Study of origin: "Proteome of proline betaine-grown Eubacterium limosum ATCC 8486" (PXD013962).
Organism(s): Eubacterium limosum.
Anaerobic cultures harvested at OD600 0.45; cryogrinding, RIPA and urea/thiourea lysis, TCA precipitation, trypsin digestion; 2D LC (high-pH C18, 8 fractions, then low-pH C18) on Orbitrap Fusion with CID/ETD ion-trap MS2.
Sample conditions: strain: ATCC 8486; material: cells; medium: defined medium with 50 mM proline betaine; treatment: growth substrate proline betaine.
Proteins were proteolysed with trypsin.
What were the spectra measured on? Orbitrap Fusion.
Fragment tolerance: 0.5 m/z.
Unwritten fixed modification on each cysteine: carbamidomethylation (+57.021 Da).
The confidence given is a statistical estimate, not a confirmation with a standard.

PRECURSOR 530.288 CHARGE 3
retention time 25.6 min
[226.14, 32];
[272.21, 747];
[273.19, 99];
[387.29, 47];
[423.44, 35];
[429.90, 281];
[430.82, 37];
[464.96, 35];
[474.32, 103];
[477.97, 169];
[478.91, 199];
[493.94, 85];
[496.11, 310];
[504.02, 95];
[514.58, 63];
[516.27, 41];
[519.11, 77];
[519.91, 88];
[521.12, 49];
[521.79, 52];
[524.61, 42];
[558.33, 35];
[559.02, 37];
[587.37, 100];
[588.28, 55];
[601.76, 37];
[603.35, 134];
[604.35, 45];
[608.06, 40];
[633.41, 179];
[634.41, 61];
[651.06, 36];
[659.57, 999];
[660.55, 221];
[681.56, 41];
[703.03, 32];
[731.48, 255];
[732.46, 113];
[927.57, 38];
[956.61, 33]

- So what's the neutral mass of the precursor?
  Evaluating 3 × (m/z − 1.00728) gives 1587.842 Da.

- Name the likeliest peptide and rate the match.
  - KVFVEQPQVFDPR	99%

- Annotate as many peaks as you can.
  b11^2+	659.57
y2	272.21
y7^2+	429.90
b6	731.48
b8^2+	478.91
y5	633.41
b5	603.35
b6 M+1	732.46
b4	474.32
y8^2+	493.94
y5 M+1	634.41
y3	387.29
b5 M+1	604.35
y4-18	516.27
y11^2+	681.56
y10^2+	608.06
y9^2+	558.33
b8	956.61